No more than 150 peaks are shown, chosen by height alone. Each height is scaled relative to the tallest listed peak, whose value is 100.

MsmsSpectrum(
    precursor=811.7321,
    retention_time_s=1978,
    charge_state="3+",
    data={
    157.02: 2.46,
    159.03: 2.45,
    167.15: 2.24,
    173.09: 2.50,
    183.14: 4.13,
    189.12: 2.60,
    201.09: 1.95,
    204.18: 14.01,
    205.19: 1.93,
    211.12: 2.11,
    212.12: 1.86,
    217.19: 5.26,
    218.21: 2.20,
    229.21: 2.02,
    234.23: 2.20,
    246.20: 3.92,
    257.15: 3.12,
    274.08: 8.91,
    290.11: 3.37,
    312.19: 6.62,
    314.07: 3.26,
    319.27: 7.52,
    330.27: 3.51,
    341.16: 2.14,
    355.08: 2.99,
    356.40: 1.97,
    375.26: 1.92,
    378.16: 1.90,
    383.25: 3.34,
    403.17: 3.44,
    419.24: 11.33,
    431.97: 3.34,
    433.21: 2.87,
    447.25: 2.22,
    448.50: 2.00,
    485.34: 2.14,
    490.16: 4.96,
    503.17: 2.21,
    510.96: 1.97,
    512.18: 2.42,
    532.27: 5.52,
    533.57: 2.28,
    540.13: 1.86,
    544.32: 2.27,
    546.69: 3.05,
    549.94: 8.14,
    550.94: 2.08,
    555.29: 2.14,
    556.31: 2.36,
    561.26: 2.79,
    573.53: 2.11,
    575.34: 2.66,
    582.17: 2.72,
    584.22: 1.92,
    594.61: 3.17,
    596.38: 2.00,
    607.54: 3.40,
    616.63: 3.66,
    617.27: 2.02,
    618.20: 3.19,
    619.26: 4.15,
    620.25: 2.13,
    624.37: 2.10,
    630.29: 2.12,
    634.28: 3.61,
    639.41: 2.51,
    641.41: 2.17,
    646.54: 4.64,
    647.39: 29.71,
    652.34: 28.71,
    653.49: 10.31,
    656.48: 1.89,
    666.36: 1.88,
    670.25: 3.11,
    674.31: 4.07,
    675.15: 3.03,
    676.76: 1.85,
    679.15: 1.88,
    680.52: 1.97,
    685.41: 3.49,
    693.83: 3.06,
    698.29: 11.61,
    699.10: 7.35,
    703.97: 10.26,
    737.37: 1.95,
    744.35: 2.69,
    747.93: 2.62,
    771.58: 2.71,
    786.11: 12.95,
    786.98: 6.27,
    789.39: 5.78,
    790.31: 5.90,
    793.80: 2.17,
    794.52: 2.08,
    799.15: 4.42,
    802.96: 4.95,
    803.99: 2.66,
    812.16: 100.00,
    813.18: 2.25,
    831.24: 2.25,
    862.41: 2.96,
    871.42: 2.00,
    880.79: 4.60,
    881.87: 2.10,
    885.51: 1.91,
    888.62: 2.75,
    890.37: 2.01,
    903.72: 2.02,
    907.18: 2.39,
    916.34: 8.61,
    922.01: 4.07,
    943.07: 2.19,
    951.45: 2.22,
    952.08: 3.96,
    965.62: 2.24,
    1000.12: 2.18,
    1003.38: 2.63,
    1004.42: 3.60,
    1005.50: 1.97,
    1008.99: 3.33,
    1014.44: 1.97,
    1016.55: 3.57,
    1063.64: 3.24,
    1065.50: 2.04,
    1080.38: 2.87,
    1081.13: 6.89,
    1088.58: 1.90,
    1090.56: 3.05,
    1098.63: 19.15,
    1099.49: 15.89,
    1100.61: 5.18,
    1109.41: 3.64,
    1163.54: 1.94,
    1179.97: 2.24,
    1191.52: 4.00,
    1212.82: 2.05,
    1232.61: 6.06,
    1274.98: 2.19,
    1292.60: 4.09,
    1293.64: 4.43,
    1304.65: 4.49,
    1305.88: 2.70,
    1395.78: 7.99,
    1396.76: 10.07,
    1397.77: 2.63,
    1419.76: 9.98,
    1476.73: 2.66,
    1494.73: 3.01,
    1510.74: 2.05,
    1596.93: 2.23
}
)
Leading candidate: IC[+57.0215]EEAAYSNPSLPLVHPPSHSK
Probability: 0.99
Close rivals: none
Elemental formula: C107H165N29O34S; Mass error: -2.0 ppm; Explained intensity: 23%; Backbone bonds with an ion: 12 of 21; Protein: Tuberin (TSC2, P49815); Protein positions: 1754-1775; Species: Homo sapiens; Precursor neutral mass: 2432.174 Da
Peak assignments:
* 234.23 = y2+
* 555.29 = y5+
* 652.34 = y6+
* 789.39 = y7+
* 888.62 = y8+
* 1098.63 = y10+
* 549.94 = y10++
* 1395.78 = y13+
* 698.29 = y13++
* 1596.93 = y15+
* 799.15 = y15++
* 880.79 = y16++
* 951.45 = y18++
* 274.08 = b2+
* 403.17 = b3+
* 532.27 = b4+
* 674.31 = b6+
* 419.24 = b7++
* 246.20 = a2+
* 375.26 = a3+
* 653.49 = y6+ iso1
* 1099.49 = y10+ iso1

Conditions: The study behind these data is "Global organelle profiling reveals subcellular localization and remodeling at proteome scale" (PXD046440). Species listed for the study: Homo sapiens and Human coronavirus OC43. The protein sample was treated with trypsin for digestion. How were the spectra acquired? On Orbitrap Fusion Lumos, using HCD. Fragments were measured at unit resolution, so match them within 0.5 m/z.